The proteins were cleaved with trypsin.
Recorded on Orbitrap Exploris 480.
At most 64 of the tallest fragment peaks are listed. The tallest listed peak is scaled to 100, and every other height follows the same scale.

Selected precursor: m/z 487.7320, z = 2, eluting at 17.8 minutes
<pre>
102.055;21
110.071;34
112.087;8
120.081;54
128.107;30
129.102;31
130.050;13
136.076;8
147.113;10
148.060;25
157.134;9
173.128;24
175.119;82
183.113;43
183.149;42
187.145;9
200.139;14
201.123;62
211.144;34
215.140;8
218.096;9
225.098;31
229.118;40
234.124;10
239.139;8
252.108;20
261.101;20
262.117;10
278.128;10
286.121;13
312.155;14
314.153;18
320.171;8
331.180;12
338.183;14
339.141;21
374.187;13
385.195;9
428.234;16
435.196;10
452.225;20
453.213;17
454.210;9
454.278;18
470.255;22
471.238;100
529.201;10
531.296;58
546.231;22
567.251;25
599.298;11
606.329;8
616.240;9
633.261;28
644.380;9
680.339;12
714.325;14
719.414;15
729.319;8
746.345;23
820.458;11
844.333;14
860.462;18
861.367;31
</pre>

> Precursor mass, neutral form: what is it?
The expression (m/z − 1.00728) × 2 evaluates to 973.449 Da.

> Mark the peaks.
y1 +E: 148.060
y4 +HNF: 546.231
y5 +S: 633.261
y6 +I: 746.345
y7 +D: 861.367
b2 +LD: 229.118
b6: 680.339
y1-H2O: 130.050
y4-NH3: 529.201
y5-NH3: 616.240
y6-NH3: 729.319
a2: 201.123
ISH-H2O internal: 320.171
ISH internal: 338.183
SHN internal: 339.141
ISHN internal: 452.225
DISH internal: 453.213
Imm-E: 102.055
Imm-H: 110.071
Imm-F: 120.081

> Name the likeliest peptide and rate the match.
  LDISHNFE, 0.99

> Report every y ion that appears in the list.
y1, y4, y5, y6 and y7.

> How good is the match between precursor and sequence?
The calculated value is m/z 487.7325, and the resulting error is -1.1 ppm.